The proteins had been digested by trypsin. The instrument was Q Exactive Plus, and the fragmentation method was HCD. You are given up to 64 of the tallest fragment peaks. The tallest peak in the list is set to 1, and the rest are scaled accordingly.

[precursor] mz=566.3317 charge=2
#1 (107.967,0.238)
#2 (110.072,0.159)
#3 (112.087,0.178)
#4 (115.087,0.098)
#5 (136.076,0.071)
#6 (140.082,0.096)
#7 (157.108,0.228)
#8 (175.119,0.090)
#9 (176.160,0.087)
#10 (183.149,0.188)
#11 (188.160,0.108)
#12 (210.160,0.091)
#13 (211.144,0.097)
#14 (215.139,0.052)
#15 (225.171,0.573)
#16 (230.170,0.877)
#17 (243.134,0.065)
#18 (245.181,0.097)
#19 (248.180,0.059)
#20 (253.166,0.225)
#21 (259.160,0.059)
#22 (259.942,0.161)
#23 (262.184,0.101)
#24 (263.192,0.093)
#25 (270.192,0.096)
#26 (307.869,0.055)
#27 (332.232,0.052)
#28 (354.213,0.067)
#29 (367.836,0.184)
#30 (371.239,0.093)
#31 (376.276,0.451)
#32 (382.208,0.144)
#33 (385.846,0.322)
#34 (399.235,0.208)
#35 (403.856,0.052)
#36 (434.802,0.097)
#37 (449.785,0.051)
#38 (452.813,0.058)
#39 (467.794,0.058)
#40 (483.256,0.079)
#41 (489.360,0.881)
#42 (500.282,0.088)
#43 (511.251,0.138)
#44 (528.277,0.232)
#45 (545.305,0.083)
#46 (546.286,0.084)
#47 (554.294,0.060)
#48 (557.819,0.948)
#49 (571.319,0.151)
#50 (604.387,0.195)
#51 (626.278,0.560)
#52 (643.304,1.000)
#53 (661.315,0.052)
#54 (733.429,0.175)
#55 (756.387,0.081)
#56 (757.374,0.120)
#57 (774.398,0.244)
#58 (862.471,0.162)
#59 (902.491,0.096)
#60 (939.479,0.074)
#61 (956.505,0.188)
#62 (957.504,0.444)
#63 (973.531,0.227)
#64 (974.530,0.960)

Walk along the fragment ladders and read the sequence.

For precursor m/z 566.3317 and charge 2+: neutral mass 1130.649 Da.

y ions, from the C-terminus, starting at water plus a proton (19.018):
y1 376.276: +357.258 = K(+229.16)
y2 489.360: +113.084 = L/I
y3 604.387: +115.027 = D
y4 733.429: +129.042 = E
y5 862.471: +129.042 = E
From the final y ion to the full peptide (MH+): 269.19 = a mass that would fit L/I + R

b ions: N-terminus first, starting mass one proton (1.007):
b2 270.192: +269.185 = a mass that would fit L/I + R
b3 399.235: +129.043 = E
b4 528.277: +129.042 = E
b5 643.304: +115.027 = D
b6 756.387: +113.083 = L/I
Remaining mass between the last b ion and MH+ - H2O: 357.26 = K(+229.16)

So far the sequence reads [269.185 Da]EEDLK(tmt), with masses in place of the unread parts. Read L as L or I.

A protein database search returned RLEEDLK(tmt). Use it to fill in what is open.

269.185 = RL (calculated 269.185)
The whole peptide comes to 1130.650 Da, against 1130.649 measured.

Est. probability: 0.98
Peak annotations: 112.087 (imm(R-NH3)), 215.139 (internal LE-CO), 230.170 (tag ion), 243.134 (internal LE), 253.166 (b2-NH3), 270.192 (b2), 371.239 (a3), 376.276 (y1), 382.208 (b3-NH3), 399.235 (b3), 489.360 (y2), 500.282 (a4), 511.251 (b4-NH3), 528.277 (b4), 557.819 (prec-NH3++), 604.387 (y3), 626.278 (b5-NH3), 643.304 (b5), 733.429 (y4), 756.387 (b6), 862.471 (y5)